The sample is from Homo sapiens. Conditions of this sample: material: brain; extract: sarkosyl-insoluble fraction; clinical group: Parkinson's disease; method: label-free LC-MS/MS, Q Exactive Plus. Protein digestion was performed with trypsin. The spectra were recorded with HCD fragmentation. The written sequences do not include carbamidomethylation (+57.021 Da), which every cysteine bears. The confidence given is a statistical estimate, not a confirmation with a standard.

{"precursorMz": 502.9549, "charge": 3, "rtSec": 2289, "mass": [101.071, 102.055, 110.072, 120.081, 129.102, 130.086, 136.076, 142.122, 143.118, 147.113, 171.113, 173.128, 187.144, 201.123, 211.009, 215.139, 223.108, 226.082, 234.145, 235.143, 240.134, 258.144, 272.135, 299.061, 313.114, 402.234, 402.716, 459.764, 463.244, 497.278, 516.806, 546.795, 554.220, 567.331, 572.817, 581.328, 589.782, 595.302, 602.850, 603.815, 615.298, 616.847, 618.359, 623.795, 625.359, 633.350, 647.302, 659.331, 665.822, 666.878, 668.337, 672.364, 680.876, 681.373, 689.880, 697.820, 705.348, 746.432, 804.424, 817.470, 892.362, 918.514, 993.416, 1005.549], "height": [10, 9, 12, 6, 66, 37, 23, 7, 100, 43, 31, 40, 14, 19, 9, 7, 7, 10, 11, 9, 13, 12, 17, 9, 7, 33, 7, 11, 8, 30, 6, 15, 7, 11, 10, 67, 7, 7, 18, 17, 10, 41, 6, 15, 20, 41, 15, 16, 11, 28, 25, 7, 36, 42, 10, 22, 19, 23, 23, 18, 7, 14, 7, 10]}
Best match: RDHQLRLLEAQK
Certainty: 0.90
Mods: none | Elemental formula: C64H111N23O19 | Explained intensity: 38% | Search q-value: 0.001 | Source protein: Kinesin-like protein KIF21A (KIF21A, Q7Z4S6) | Position in protein: 805-816 | Precursor neutral mass: 1505.843 Da | Order taken from the database: R1-D2, H3-L8
Labelled peaks:
581.33: b9(2+)
129.10: y1-H2O
147.11: y1
681.37: b11(2+) iso1
616.85: b10(2+)
130.09: y1-NH3
680.88: b11(2+)
497.28: prec-NH3(3+)
666.88: y11-H2O(2+)
272.14: b2
258.14: y2-NH3
110.07: imm. H
101.07: imm. Q
572.82: b9-NH3(2+)
102.06: imm. E
672.36: b11-NH3(2+)
516.81: b8(2+)
618.36: y10(2+)
Probably mixed in: AVENSSTAIGIRCK (3+), giving b2 171.11, y3 463.24, y5 633.35, y6 746.43, y7 817.47, y8 918.51, y9 1005.55